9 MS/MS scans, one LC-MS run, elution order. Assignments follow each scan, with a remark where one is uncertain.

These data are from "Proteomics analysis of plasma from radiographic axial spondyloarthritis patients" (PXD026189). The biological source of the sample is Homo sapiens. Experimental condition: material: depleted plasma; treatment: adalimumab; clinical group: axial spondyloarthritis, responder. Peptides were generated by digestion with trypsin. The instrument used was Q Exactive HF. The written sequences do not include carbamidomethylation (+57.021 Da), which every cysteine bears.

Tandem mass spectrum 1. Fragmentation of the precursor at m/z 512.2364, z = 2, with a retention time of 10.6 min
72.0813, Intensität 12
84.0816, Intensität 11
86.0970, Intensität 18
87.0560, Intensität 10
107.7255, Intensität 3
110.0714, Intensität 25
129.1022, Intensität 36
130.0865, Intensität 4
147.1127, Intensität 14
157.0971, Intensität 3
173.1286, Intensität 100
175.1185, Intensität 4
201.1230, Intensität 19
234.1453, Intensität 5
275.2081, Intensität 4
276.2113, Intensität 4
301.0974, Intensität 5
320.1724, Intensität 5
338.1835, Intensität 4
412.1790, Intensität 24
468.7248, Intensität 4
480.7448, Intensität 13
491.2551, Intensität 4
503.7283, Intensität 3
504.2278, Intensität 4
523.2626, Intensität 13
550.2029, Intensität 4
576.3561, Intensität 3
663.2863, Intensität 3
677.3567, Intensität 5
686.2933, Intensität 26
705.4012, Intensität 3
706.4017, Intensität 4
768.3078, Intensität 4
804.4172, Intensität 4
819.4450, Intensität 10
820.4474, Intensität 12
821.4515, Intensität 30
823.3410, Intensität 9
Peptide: SLHM(diox)YANR (probable)
Modified residues: dioxidation on M4
Ion assignments: 175.1185 y1, 523.2626 y4, 686.2933 y5, 823.3410 y6, 412.1790 y6++, 468.7248 y7++, 201.1230 b2, 338.1835 b3, 320.1724 b3-H2O, 173.1286 a2, 503.7283 precursor-NH3++, 301.0974 internal-HM(diox), 86.0970 imm. L/I, 87.0560 imm. N, 110.0714 imm. H, 504.2278 precursor-NH3++ isotope

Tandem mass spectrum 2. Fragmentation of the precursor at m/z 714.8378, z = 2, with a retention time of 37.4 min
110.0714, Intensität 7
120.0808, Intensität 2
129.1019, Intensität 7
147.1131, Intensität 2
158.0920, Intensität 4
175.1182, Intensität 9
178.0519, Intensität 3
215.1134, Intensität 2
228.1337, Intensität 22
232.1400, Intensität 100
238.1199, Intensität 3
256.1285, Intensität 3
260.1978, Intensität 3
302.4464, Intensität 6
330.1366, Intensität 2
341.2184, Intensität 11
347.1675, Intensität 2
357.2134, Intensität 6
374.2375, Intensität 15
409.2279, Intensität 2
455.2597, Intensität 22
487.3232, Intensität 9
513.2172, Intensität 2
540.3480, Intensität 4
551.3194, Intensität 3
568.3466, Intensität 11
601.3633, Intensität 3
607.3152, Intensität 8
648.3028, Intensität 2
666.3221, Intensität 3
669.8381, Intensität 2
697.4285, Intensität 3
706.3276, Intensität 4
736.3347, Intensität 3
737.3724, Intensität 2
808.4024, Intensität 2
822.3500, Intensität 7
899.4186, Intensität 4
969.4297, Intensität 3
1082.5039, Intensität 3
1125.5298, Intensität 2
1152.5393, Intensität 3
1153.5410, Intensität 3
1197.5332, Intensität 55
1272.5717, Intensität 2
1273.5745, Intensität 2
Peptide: VCNRYEFLN(deam)GR (secure)
Modified residues: deamidation on N9
Ion assignments: 175.1182 y1, 232.1400 y2, 347.1675 y3, 607.3152 y5, 899.4186 y7, 822.3500 b6, 969.4297 b7, 1082.5039 b8, 1197.5332 b9, 158.0920 y1-NH3, 215.1134 y2-NH3, 330.1366 y3-NH3, 1152.5393 y9-NH3, 513.2172 b4-NH3, 706.3276 precursor-NH3++, 120.0808 imm. F, 1153.5410 y9-NH3 isotope

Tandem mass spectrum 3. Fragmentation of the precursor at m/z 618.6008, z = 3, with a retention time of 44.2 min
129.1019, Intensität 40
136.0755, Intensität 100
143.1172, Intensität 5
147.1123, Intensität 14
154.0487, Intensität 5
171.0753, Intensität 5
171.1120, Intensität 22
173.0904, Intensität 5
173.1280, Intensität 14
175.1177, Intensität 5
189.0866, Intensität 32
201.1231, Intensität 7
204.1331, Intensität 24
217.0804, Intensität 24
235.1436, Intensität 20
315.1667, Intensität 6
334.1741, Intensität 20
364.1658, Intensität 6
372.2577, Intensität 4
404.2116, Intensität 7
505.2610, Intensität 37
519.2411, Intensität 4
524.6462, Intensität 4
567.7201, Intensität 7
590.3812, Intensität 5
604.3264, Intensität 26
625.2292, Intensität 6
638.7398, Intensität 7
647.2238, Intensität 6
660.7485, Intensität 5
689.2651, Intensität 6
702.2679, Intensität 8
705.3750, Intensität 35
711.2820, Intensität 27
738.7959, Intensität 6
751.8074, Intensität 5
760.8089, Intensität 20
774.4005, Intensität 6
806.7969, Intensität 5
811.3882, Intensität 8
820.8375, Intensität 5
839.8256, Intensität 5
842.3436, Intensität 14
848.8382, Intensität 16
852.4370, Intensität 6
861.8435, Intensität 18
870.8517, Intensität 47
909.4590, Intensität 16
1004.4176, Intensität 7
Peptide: LGYVTADGETSGSITCGK, carrying a calcium ion in place of two protons (+37.947 Da) at an undetermined site (probable)
Ion assignments: 147.1123 y1, 204.1331 y2, 364.1658 y3, 567.7201 y11++, 625.2292 y12++, 660.7485 y13++, 711.2820 y14++, 760.8089 y15++, 842.3436 y16++, 870.8517 y17++, 171.1120 b2, 334.1741 b3, 129.1019 y1-H2O, 702.2679 y14-H2O++, 751.8074 y15-H2O++, 861.8435 y17-H2O++, 143.1172 a2, 171.0753 internal-TS-H2O, 173.0904 internal-TA, 173.1280 internal-VT-CO, 189.0866 internal-TS, 201.1231 internal-VT, 136.0755 imm. Y

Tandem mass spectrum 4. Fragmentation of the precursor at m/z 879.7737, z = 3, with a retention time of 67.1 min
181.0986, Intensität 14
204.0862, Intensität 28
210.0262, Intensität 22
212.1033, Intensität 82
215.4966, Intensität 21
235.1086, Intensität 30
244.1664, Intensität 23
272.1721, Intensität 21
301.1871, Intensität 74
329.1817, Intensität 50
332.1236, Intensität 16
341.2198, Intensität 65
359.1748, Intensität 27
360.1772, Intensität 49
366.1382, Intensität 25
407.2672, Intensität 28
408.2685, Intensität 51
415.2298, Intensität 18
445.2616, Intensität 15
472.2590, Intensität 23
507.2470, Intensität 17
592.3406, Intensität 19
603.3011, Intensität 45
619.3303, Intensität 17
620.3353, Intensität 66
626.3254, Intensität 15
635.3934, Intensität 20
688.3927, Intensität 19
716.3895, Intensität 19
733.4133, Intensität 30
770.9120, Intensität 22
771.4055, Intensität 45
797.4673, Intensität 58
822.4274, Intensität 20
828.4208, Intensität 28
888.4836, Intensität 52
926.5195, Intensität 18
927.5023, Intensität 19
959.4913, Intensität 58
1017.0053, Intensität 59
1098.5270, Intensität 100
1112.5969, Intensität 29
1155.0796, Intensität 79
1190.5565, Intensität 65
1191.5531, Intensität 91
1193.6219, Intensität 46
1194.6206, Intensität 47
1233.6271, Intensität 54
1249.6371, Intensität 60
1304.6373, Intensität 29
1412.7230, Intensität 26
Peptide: ATGVLYDYVN(deam)KYHWEHTGLTLR (probable)
Modified residues: deamidation on N10
Ion assignments: 797.4673 y7, 926.5195 y8, 1112.5969 y9, 1249.6371 y10, 1412.7230 y11, 770.9120 y12++, 828.4208 y13++, 959.4913 y15++, 1017.0053 y16++, 1098.5270 y17++, 1155.0796 y18++, 329.1817 b4, 212.1033 b3-H2O, 301.1871 a4

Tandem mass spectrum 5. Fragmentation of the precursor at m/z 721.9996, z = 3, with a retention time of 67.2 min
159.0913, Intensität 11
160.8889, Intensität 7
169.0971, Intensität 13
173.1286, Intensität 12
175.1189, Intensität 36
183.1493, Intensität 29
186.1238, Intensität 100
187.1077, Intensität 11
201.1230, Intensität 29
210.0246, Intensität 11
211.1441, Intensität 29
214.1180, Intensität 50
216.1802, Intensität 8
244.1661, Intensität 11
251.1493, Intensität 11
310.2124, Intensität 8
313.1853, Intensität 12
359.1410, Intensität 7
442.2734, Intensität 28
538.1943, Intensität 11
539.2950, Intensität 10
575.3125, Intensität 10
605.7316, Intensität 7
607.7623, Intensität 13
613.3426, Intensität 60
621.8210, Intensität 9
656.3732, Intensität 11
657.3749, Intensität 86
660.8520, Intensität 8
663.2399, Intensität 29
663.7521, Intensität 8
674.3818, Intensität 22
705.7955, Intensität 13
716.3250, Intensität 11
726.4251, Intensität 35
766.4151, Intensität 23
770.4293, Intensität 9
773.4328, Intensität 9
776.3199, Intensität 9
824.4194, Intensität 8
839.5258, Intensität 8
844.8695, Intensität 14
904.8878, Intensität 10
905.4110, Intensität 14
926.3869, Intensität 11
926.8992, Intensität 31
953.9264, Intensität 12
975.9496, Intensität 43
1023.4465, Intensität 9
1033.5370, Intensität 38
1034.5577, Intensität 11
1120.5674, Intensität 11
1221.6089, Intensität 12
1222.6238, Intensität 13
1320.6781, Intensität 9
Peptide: NVVYTCNEGYSLIGNPVAR and a calcium ion in place of two protons (+37.947 Da), position not fixed by the fragments (uncertain)
Ion assignments: 175.1189 y1, 442.2734 y4, 613.3426 y6, 726.4251 y7, 839.5258 y8, 844.8695 y15++, 926.3869 y16++, 975.9496 y17++, 214.1180 b2, 313.1853 b3, 539.2950 y5-NH3, 186.1238 a2, 716.3250 precursor-NH3+++

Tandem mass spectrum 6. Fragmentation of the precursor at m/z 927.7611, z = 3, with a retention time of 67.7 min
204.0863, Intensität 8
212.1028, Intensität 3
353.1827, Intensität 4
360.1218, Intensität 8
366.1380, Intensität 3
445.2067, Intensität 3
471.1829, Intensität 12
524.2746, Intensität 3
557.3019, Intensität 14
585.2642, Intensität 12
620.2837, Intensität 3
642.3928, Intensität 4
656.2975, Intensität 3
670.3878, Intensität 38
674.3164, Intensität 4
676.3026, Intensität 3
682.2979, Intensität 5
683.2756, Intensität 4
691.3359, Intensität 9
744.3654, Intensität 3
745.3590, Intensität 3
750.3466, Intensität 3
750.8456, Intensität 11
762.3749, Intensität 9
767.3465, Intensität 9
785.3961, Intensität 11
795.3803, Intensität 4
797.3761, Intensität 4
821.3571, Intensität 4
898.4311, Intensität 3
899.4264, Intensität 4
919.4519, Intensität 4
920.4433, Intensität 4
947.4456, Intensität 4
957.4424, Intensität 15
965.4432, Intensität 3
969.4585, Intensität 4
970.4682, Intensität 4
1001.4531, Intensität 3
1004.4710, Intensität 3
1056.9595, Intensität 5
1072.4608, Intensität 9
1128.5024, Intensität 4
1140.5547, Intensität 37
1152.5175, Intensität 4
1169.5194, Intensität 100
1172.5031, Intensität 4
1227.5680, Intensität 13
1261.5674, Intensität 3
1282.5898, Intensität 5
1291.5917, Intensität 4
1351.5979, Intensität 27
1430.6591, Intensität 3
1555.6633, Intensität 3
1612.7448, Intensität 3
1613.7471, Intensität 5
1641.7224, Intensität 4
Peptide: GRTLEIPGNSDPN(deam)M(ox)IPDGDFNSYVR (probable)
Modified residues: deamidation on N13 and oxidation on M14
Ion assignments: 524.2746 y4, 785.3961 y6, 957.4424 y8, 1072.4608 y9, 1169.5194 y10, 585.2642 y10++, 1282.5898 y11, 1641.7224 y14, 821.3571 y14++, 557.3019 b5, 670.3878 b6, 1140.5547 b11, 750.3466 b14++, 1612.7448 b15, 1152.5175 y10-NH3, 642.3928 a6, 360.1218 internal-PN(deam)M(ox), 471.1829 internal-PGNSD, 1613.7471 b15 isotope

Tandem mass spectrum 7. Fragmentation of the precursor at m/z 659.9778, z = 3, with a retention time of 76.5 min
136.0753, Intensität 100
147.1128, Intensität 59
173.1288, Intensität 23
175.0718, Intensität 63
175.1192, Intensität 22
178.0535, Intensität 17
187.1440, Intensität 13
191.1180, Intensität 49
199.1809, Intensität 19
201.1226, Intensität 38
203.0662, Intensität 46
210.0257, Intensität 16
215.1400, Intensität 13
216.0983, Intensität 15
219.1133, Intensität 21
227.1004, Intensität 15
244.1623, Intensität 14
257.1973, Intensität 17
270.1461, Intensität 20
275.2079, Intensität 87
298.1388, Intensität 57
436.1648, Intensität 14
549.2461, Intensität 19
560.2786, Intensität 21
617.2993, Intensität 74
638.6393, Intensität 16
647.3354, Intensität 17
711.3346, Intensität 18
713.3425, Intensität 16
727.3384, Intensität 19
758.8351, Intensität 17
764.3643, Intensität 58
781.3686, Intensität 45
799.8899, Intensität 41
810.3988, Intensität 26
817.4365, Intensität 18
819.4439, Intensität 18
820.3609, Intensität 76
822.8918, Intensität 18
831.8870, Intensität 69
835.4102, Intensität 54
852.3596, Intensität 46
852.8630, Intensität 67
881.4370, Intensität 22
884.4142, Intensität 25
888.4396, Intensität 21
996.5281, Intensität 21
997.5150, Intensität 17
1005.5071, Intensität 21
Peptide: DSITTWEILAVSM(ox)SDKK plus a calcium ion in place of two protons (+37.947 Da), site not determined (probable)
Ion assignments: 147.1128 y1, 275.2079 y2, 711.3346 y6, 810.3988 y7, 881.4370 y8, 781.3686 y13++, 831.8870 y14++, 888.4396 y15++, 203.0662 b2, 257.1973 y2-H2O, 647.3354 y6-CH4SO, 817.4365 y8-CH4SO, 799.8899 y14-CH4SO++, 822.8918 y14-H2O++, 298.1388 b3-H2O, 175.0718 a2, 638.6393 precursor-CH4SO+++

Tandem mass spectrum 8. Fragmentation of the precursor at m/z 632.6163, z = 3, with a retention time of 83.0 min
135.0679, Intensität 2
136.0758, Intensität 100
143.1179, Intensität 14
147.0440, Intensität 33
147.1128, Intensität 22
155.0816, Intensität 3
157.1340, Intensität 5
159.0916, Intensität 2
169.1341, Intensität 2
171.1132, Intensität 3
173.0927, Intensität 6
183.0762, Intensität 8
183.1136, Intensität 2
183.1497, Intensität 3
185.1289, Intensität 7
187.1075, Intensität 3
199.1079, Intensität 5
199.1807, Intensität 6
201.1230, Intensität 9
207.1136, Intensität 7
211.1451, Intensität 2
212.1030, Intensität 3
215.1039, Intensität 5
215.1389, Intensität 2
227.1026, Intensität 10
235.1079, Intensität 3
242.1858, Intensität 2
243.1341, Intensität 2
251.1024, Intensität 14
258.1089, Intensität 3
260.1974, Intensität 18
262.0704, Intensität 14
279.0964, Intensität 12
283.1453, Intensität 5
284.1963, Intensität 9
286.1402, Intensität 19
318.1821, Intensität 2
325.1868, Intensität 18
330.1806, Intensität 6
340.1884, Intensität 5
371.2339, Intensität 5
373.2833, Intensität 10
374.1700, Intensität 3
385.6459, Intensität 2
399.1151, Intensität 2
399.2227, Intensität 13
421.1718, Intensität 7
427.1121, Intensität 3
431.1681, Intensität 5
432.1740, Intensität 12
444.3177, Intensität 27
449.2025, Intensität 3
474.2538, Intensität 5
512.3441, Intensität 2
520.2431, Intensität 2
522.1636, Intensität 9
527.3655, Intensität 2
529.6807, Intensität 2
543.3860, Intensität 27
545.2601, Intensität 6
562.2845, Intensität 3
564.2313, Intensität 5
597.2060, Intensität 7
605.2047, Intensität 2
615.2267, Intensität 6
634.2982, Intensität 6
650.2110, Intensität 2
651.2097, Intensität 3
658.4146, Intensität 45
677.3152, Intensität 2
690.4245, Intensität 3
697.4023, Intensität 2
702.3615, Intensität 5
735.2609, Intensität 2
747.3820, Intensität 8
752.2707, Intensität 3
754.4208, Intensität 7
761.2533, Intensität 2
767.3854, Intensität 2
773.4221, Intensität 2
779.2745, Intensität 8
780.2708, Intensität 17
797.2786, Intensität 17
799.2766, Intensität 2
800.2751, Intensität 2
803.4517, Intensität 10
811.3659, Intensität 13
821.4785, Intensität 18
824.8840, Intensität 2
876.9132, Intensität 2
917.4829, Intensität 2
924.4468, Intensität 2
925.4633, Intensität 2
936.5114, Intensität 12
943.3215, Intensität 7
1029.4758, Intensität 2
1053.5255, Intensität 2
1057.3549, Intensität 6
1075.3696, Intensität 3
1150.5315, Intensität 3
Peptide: EAGIPEFYDYDVALIK with an iron(III) ion in place of three protons (+52.911 Da); the site is not settled (probable)
Ion assignments: 147.1128 y1, 260.1974 y2, 373.2833 y3, 444.3177 y4, 543.3860 y5, 658.4146 y6, 821.4785 y7, 936.5114 y8, 258.1089 b3, 650.2110 b6, 797.2786 b7, 1075.3696 b9, 242.1858 y2-H2O, 811.3659 y13-NH3++, 183.0762 b2-H2O, 1057.3549 b9-H2O, 173.0927 a2, 143.1179 internal-GI-CO, 157.1340 internal-AL-CO, 171.1132 internal-GI, 183.1497 internal-IP-CO, 185.1289 internal-AL, 187.1075 internal-DV-CO, 211.1451 internal-IP, 215.1039 internal-DV, 251.1024 internal-YD-CO, 279.0964 internal-YD, 284.1963 internal-VAL, 286.1402 internal-DVA, 399.2227 internal-DVAL, 449.2025 internal-YDVA, 136.0758 imm. Y

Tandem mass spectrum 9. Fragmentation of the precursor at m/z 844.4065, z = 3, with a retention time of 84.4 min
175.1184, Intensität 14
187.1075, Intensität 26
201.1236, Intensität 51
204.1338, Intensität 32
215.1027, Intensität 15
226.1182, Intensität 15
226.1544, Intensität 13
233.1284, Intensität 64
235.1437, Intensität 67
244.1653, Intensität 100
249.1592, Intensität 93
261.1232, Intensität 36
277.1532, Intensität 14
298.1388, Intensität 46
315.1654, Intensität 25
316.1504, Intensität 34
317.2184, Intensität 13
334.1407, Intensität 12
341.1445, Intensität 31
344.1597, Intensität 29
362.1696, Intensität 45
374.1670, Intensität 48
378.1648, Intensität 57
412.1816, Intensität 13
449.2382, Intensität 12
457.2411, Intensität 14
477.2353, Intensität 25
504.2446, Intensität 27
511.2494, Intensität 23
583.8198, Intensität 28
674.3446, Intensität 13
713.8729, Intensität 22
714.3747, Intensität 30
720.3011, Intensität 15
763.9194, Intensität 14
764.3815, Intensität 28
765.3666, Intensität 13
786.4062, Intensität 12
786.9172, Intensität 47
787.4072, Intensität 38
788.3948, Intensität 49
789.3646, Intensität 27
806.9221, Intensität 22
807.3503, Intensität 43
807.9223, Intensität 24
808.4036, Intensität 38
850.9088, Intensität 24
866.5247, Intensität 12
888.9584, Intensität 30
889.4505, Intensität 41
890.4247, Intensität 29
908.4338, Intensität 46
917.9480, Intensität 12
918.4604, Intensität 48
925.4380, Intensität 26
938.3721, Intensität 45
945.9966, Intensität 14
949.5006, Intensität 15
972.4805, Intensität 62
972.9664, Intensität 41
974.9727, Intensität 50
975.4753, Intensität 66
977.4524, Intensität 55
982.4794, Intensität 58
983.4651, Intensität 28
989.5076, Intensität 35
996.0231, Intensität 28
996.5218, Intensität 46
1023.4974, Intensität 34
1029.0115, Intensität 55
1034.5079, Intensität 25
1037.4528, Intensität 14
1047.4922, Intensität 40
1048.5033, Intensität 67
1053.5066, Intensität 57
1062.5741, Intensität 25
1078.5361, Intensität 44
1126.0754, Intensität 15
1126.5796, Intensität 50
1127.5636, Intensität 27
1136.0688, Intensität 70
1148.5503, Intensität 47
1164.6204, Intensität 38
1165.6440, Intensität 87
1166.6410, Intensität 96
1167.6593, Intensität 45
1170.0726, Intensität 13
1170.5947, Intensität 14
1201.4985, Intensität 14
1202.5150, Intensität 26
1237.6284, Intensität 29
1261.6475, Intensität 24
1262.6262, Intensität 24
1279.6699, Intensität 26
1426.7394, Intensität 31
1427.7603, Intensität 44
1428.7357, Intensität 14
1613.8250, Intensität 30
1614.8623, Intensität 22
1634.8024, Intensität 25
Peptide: N(deam)SLFFSAQPFEITASTNNEGNLK as its M+1 isotope (favoured); or N(deam)SLFFSAQPFEITASTN(deam)NEGNLK (outside chance)
Ion assignments for the first candidate: 674.3446 y6, 788.3948 y7, 889.4505 y8, 1047.4922 y10, 1148.5503 y11, 1261.6475 y12, 1634.8024 y15, 1034.5079 y19++, 316.1504 b3, 908.4338 y17-H2O++, 298.1388 b3-H2O, 975.4753 b9-H2O, 1048.5033 y10 isotope